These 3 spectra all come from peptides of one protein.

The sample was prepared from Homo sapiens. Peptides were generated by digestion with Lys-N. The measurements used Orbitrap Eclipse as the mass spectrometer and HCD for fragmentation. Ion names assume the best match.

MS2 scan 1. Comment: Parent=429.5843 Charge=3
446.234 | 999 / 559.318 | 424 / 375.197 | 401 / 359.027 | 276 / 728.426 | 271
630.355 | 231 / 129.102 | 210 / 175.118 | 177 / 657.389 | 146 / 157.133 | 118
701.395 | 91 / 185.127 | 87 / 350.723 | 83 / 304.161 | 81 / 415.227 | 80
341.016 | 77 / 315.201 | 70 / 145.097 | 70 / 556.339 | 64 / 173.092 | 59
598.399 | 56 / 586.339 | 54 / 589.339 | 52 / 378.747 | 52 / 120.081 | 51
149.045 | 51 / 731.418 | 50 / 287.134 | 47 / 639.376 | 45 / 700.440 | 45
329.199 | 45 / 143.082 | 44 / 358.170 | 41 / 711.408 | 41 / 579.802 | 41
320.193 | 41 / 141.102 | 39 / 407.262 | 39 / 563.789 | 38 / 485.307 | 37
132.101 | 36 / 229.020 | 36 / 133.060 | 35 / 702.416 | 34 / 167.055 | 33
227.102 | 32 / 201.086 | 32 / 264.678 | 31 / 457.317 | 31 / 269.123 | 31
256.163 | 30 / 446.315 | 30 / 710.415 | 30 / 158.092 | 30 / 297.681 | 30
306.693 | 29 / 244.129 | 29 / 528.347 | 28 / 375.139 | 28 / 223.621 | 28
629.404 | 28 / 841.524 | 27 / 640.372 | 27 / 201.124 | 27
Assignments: b2^2 = 129.102; int. AA = 143.082; int. TA-CO = 145.097; int. AL-CO = 157.133; y1-NH3 = 158.092; int. TA = 173.092; y1 = 175.118; int. AL = 185.127; int. AE = 201.086; y4^2 = 223.621; int. KD = 244.129; int. AAL = 256.163; y2-NH3 = 287.134; y2 = 304.161; b6-H2O^2 = 320.193; b6^2 = 329.199; y3-NH3 = 358.170; y3 = 375.197; y4 = 446.234; b4 = 485.307; y5 = 559.318; y6 = 630.355; b6-H2O = 639.376; b6 = 657.389; y7 = 701.395; b7-H2O = 710.415; b7-NH3 = 711.408; b7 = 728.426
Peptide call: KKDITAALAAER - 99%

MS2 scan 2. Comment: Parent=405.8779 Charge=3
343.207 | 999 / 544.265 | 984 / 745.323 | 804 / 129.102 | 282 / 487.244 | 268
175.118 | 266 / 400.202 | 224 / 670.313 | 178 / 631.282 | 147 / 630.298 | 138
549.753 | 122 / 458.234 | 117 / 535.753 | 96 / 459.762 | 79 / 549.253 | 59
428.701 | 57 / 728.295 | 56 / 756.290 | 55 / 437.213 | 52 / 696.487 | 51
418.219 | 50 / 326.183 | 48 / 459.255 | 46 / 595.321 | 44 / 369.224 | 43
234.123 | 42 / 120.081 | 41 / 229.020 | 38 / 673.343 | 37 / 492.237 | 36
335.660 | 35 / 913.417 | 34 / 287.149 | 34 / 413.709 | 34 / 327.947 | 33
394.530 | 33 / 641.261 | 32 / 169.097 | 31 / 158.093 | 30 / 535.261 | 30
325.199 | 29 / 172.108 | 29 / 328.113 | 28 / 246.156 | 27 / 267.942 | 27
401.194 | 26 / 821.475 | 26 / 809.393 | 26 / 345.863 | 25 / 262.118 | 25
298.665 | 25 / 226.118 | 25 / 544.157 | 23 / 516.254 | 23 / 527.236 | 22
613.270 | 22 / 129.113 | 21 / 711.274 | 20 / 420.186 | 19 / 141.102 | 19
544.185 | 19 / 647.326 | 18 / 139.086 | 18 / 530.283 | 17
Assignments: immonium F = 120.081; immonium R = 129.113; int. PA-CO = 141.102; y1-NH3 = 158.093; int. PA = 169.097; y3^2 = 172.108; y1 = 175.118; b2-NH3 = 226.118; int. NF-CO = 234.123; y2 = 246.156; int. NF = 262.118; y3-H2O = 325.199; y3-NH3 = 326.183; int. PDD = 328.113; y6^2 = 335.660; y3 = 343.207; prec-NH3^3 = 400.202; y7^2 = 413.709; int. NFR = 418.219; b7-NH3^2 = 428.701; b7^2 = 437.213; y4 = 458.234; y8^2 = 487.244; int. FRPD = 516.254; y9-H2O^2 = 535.261; y9-NH3^2 = 535.753; y9^2 = 544.265; y6 = 670.313; y7-NH3 = 809.393
Peptide call: KNFRPDDPAR - 99%

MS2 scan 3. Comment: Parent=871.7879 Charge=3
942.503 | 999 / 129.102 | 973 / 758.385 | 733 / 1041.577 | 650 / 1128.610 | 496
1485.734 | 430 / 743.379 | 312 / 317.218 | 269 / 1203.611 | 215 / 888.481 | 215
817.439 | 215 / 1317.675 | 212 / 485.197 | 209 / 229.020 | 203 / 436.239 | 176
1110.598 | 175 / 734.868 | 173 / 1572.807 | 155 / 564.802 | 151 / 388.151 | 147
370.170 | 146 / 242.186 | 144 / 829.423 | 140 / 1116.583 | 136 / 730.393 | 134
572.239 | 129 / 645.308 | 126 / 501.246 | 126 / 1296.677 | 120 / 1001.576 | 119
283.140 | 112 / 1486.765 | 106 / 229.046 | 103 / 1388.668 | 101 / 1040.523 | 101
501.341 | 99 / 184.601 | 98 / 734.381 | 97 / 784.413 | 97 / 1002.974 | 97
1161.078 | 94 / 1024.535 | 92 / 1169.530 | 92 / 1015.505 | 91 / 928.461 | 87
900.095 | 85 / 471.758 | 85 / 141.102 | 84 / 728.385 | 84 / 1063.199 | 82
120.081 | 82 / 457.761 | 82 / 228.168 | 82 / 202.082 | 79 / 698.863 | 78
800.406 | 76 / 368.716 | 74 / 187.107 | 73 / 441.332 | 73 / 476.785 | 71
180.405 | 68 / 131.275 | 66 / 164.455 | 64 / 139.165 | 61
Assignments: int. VS = 187.107; int. NS = 202.082; int. LK = 242.186; int. PAN = 283.140; y3 = 317.218; int. SPAN = 370.170; b7^2 = 436.239; b8^2 = 471.758; int. PANSD = 485.197; int. NC[+57.0215]LI = 501.246; y5 = 501.341; b10^2 = 564.802; b5 = 645.308; a6 = 730.393; y15-H2O^2 = 734.381; y15-NH3^2 = 734.868; y15^2 = 743.379; b6 = 758.385; y8-NH3 = 800.406; y8 = 817.439; y9 = 888.481; b8 = 942.503; y10 = 1001.576; b9-NH3 = 1024.535; b9 = 1041.577; b10-H2O = 1110.598; y11 = 1116.583; b10 = 1128.610; y12 = 1203.611; b12 = 1296.677; y13 = 1317.675; y15 = 1485.734; y16 = 1572.807
Peptide call: KENC[+57.0215]LILAVSPANSDLANSDALKVA - 99%

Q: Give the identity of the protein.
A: Dynamin-1 (DNM1, Q05193).

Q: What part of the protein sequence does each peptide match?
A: KENCLILAVSPANSDLANSDALKVA (166-190), KKDITAALAAER (245-256), KNFRPDDPAR (315-324).

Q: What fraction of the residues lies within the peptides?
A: Of the 864 residues in the protein, the peptides cover 47, or 5%.